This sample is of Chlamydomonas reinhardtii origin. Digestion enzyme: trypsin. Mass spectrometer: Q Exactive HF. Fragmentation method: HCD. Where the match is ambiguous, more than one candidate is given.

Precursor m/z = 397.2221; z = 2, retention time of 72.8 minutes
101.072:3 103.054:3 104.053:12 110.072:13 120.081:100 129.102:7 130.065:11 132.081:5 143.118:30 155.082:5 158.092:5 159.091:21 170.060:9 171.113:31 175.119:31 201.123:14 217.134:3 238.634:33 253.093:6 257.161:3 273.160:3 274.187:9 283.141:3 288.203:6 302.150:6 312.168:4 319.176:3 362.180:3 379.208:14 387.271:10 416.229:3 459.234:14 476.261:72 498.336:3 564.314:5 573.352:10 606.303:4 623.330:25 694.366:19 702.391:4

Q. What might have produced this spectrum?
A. VAFPGFR
Match confidence: 99%

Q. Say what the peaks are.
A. y1 = 175.119, y3 = 379.208, y4 = 476.261, y4++ = 238.634, y5 = 623.330, y5++ = 312.168, y6 = 694.366, b2 = 171.113, y1-NH3 = 158.092, y3-NH3 = 362.180, y4-NH3 = 459.234, y5-NH3 = 606.303, a2 = 143.118, int PG = 155.082, int FPG = 302.150, imm. F = 120.081